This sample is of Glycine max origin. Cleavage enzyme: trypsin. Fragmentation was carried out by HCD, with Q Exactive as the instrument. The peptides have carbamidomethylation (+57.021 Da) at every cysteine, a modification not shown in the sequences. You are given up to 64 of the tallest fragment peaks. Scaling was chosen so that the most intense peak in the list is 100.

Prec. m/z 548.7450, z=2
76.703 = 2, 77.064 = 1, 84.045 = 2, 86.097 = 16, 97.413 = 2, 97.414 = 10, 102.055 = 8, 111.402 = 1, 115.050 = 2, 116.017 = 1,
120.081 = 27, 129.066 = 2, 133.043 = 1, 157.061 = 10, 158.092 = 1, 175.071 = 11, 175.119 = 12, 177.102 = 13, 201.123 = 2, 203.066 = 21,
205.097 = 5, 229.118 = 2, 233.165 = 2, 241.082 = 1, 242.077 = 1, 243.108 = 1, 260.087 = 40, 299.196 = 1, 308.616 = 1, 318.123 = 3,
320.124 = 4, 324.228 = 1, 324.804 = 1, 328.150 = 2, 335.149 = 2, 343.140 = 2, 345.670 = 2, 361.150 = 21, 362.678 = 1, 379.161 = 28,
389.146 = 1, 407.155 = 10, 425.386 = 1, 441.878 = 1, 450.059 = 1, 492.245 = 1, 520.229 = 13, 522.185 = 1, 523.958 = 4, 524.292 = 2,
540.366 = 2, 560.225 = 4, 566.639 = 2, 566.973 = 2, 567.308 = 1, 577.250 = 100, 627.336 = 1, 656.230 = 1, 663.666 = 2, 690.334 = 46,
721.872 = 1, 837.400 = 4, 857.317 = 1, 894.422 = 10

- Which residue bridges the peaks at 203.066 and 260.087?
  With a residue mass of 57.021, glycine (G) matches the gap of 57.021.

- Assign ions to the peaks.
  y1 +R (175.119); y2 +C (335.149); y4 +GQ (520.229); y6 +IG (690.334); y6++ (345.670); y7 +F (837.400); y8 +G (894.422); b2 +SD (203.066); b3 +G (260.087); b4 +F (407.155); y1-NH3 (158.092); y2-NH3 (318.123); y5-NH3 (560.225); b3-H2O (242.077); b4-H2O (389.146); a2 (175.071); a4 (379.161); GG internal (115.050); GF-CO internal (177.102); GF internal (205.097); GGQ internal (243.108); DGF internal (320.124); imm. Q-NH3 (84.045); imm. L/I (86.097); imm. F (120.081); imm. C(cam) (133.043)

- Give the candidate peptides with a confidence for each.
  SDGFIGGQCR
Probability: 99%

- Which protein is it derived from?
  Knottins-like domain-containing protein (LOC100306228, I1K554), residues 53 to 62; it is shared, with other genes numbering 1.

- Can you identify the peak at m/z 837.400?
  The ion at m/z 837.400 is y7, corresponding to the last 7 residues (FIGGQCR), charge 1+.

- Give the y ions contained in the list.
  y1, y2, y4, y6, y7 and y8.